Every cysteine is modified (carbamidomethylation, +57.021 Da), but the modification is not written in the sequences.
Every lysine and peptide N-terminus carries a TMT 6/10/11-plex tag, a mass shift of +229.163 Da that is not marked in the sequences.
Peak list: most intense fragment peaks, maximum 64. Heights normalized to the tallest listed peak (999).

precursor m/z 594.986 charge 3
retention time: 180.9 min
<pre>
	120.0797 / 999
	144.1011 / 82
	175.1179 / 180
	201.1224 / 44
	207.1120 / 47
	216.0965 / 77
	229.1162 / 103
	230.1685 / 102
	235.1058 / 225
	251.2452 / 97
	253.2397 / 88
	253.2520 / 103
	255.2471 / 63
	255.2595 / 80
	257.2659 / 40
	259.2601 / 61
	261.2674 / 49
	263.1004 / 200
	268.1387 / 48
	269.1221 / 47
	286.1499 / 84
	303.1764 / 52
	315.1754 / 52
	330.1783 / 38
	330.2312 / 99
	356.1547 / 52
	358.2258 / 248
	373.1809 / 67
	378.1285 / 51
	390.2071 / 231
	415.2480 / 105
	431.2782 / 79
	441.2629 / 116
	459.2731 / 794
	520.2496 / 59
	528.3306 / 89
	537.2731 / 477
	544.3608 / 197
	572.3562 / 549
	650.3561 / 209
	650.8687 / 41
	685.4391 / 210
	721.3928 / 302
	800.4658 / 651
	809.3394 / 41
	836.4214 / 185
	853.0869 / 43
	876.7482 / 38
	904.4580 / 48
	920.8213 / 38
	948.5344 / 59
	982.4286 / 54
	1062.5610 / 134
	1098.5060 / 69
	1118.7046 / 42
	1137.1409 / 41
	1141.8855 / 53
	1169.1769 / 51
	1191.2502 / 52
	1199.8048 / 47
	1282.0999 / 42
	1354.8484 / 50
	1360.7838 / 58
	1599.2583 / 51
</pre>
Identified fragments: 120.0797 [immonium F] | 175.1179 [y1] | 201.1224 [int. LD-CO] | 207.1120 [int. FS-CO] | 216.0965 [int. SQ] | 229.1162 [int. LD] | 230.1685 [cleaved tag] | 235.1058 [int. FS] | 263.1004 [int. DF] | 286.1499 [y2-NH3] | 303.1764 [y2] | 330.2312 [a1] | 358.2258 [b1] | 373.1809 [y3-NH3] | 378.1285 [int. DFD] | 390.2071 [y3] | 431.2782 [a2] | 441.2629 [b2-H2O] | 459.2731 [b2] | 520.2496 [y4-NH3] | 537.2731 [y4] | 544.3608 [a3] | 572.3562 [b3] | 650.3561 [y5] | 685.4391 [b4] | 721.3928 [y6] | 800.4658 [b5] | 836.4214 [y7] | 1062.5610 [b7] | 1098.5060 [y9]
Candidate peptides:
- QTILDFDALFSQR 99%
PTMs: only the fixed ones | Chemical formula: C78[13C]4H128N19[15N]O24 | Theoretical neutral mass: 1781.9515 Da | Explained intensity: 78% | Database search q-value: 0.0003 | Precursor neutral mass: 1781.936 Da | Stretches of unproven order: none

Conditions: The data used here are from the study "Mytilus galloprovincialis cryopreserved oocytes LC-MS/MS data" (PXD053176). The biological source of the sample is Mytilus galloprovincialis. Recorded for this sample: material: oocytes; multiplexed conditions: seawater control, DMSO 1.5 M, ethylene glycol 1.5 M, each cryoprotectant with flash freezing or monitored slow freezing; fraction: 7. Enzyme: trypsin. Run on LTQ Orbitrap Elite.